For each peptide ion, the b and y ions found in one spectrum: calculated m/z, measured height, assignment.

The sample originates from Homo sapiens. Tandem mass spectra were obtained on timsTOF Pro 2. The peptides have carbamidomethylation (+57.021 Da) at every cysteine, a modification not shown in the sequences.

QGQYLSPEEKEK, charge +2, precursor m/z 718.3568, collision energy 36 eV
- 314.146(0.27) "b(3)"
- 404.250(0.47) "y(3)"
- 477.209(0.44) "b(4)"
- 533.293(0.56) "y(4)"
- 590.293(0.73) "b(5)"
- 662.336(0.30) "y(5)"
- 677.325(0.21) "b(6)"
- 759.388(0.42) "y(6)"
- 846.420(1.00) "y(7)"
- 903.421(0.46) "b(8)"
- 959.504(0.52) "y(8)"
- 1032.463(0.38) "b(9)"
- 1122.568(0.42) "y(9)"
- 1250.626(0.27) "y(10)"

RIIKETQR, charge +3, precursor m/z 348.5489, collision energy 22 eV
- 303.178(0.72) "y(2)"
- 320.711(0.89) "b(5)^2"
- 383.277(0.98) "b(3)"
- 404.225(0.39) "y(3)"
- 511.371(0.62) "b(4)"
- 533.268(1.00) "y(4)"
- 661.363(0.21) "y(5)"
- 887.531(0.46) "y(7)"

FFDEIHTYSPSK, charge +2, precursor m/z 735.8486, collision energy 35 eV
- 539.214(0.74) "b(4)"
- 581.293(0.57) "y(5)"
- 652.298(0.53) "b(5)"
- 682.341(0.91) "y(6)"
- 789.357(0.37) "b(6)"
- 819.400(0.69) "y(7)"
- 890.404(0.34) "b(7)"
- 932.484(0.59) "y(8)"
- 1061.526(1.00) "y(9)"
- 1140.500(0.60) "b(9)"
- 1176.553(0.31) "y(10)"

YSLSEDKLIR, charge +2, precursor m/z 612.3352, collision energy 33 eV
- 251.103(0.25) "b(2)"
- 288.203(0.26) "y(2)"
- 364.187(0.14) "b(3)"
- 401.287(0.14) "y(3)"
- 451.219(0.11) "b(4)"
- 529.382(0.32) "y(4)"
- 580.261(0.14) "b(5)"
- 644.409(0.26) "y(5)"
- 695.288(0.17) "b(6)"
- 773.452(0.28) "y(6)"
- 823.383(0.07) "b(7)"
- 860.484(1.00) "y(7)"
- 936.467(0.30) "b(8)"
- 973.568(0.44) "y(8)"
- 1049.551(0.15) "b(9)"
- 1060.600(0.43) "y(9)"

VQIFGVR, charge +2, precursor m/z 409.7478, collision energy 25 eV
- 228.134(0.17) "b(2)"
- 274.187(0.23) "y(2)"
- 331.209(0.21) "y(3)"
- 341.218(0.14) "b(3)"
- 478.277(0.74) "y(4)"
- 591.361(1.00) "y(5)"

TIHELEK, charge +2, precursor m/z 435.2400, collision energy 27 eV
- 215.139(0.15) "b(2)"
- 276.155(0.10) "y(2)"
- 352.198(0.10) "b(3)"
- 389.239(0.14) "y(3)"
- 481.241(0.20) "b(4)"
- 518.282(0.23) "y(4)"
- 594.325(0.22) "b(5)"
- 655.341(1.00) "y(5)"
- 723.367(0.07) "b(6)"
- 768.425(0.11) "y(6)"

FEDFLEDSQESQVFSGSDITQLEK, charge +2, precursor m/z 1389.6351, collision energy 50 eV
- 389.239(0.99) "y(3)"
- 392.145(0.91) "b(3)"
- 517.298(0.46) "y(4)"
- 618.346(0.61) "y(5)"
- 652.298(0.68) "b(5)"
- 731.430(0.29) "y(6)"
- 781.340(0.58) "b(6)"
- 846.457(0.58) "y(7)"
- 896.367(0.13) "b(7)"
- 933.489(0.48) "y(8)"
- 990.510(1.00) "y(9)"
- 1077.542(0.53) "y(10)"
- 1224.611(0.35) "y(11)"
- 1323.679(0.37) "y(12)"
- 1667.812(0.13) "y(15)"

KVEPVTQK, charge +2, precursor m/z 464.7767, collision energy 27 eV
- 228.171(0.36) "b(2)"
- 357.213(0.45) "b(3)"
- 376.219(0.46) "y(3)"
- 454.266(0.30) "b(4)"
- 475.287(0.27) "y(4)"
- 553.334(0.39) "b(5)"
- 572.340(0.56) "y(5)"
- 654.382(0.55) "b(6)"
- 701.383(1.00) "y(6)"
- 782.441(0.35) "b(7)"
- 800.451(0.81) "y(7)"

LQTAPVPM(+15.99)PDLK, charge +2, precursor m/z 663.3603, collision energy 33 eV
- 242.150(0.27) "b(2)"
- 260.197(0.17) "y(2)"
- 343.198(0.38) "b(3)"
- 414.235(0.38) "b(4)"
- 472.277(0.17) "y(4)"
- 610.356(0.13) "b(6)"
- 619.312(0.13) "y(5)"
- 716.365(0.51) "y(6)"
- 815.433(0.17) "y(7)"
- 912.486(1.00) "y(8)"
- 983.523(0.20) "y(9)"
- 1066.524(0.04) "b(10)"
- 1084.571(0.26) "y(10)"
- 1179.608(0.07) "b(11)"

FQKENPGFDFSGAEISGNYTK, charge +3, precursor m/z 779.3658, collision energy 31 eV
- 276.134(0.45) "b(2)"
- 401.198(0.57) "b(7)^2"
- 404.229(0.46) "b(3)"
- 411.224(0.66) "y(3)"
- 520.256(1.00) "y(10)^2"
- 582.288(0.87) "y(5)"
- 605.780(0.47) "b(10)^2"
- 637.307(0.61) "y(12)^2"
- 647.315(0.47) "b(5)"
- 649.296(0.39) "b(11)^2"
- 669.320(0.46) "y(6)"
- 677.807(0.60) "b(12)^2"
- 713.325(0.61) "b(13)^2"
- 744.367(0.48) "b(6)"
- 768.354(0.53) "y(14)^2"
- 777.847(0.80) "b(14)^2"
- 782.404(0.39) "y(7)"
- 801.389(0.22) "b(7)"
- 834.389(0.41) "b(15)^2"
- 845.391(0.81) "y(16)^2"
- 877.905(0.78) "b(16)^2"
- 902.413(0.58) "y(17)^2"
- 906.415(0.67) "b(17)^2"
- 911.447(0.46) "y(8)"
- 948.457(0.42) "b(8)"
- 963.437(0.72) "b(18)^2"
- 982.484(0.31) "y(9)"
- 1030.982(0.71) "y(19)^2"
- 1039.505(0.27) "y(10)"
- 1044.969(0.13) "b(19)^2"
- 1063.484(0.24) "b(9)"
- 1095.492(0.27) "b(20)^2"
- 1126.537(0.23) "y(11)"
- 1388.633(0.11) "y(13)"
- 1425.643(0.32) "b(13)"

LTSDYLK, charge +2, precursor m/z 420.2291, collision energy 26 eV
- 215.139(0.44) "b(2)"
- 260.197(0.20) "y(2)"
- 417.198(0.40) "b(4)"
- 423.260(0.40) "y(3)"
- 538.287(0.27) "y(4)"
- 580.261(0.37) "b(5)"
- 625.319(0.99) "y(5)"
- 726.367(1.00) "y(6)"

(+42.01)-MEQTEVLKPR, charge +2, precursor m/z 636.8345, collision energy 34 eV
- 272.172(0.53) "y(2)"
- 303.101(0.25) "b(2)"
- 400.267(0.43) "y(3)"
- 431.159(0.17) "b(3)"
- 513.351(0.54) "y(4)"
- 532.207(0.38) "b(4)"
- 612.419(0.46) "y(5)"
- 661.250(0.28) "b(5)"
- 741.462(0.35) "y(6)"
- 760.318(0.38) "b(6)"
- 842.509(1.00) "y(7)"
- 873.402(0.28) "b(7)"
- 970.568(0.39) "y(8)"
- 1099.611(0.15) "y(9)"

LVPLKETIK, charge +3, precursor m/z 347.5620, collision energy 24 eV
- 310.213(0.47) "b(3)"
- 361.245(0.46) "y(3)"
- 366.237(0.79) "y(6)^2"
- 414.763(0.84) "y(7)^2"
- 490.287(0.27) "y(4)"
- 618.382(1.00) "y(5)"
- 731.466(0.91) "y(6)"
- 828.519(0.52) "y(7)"

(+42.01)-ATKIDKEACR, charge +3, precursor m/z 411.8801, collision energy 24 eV
- 335.150(0.29) "y(2)"
- 343.198(0.12) "b(3)"
- 389.679(0.34) "y(6)^2"
- 406.187(0.50) "y(3)"
- 414.727(0.31) "b(7)^2"
- 446.221(0.38) "y(7)^2"
- 456.282(0.37) "b(4)"
- 510.269(0.34) "y(8)^2"
- 535.229(0.99) "y(4)"
- 560.793(1.00) "y(9)^2"
- 571.309(0.26) "b(5)"
- 663.324(0.15) "y(5)"
- 699.404(0.24) "b(6)"
- 778.351(0.31) "y(6)"
- 891.435(0.25) "y(7)"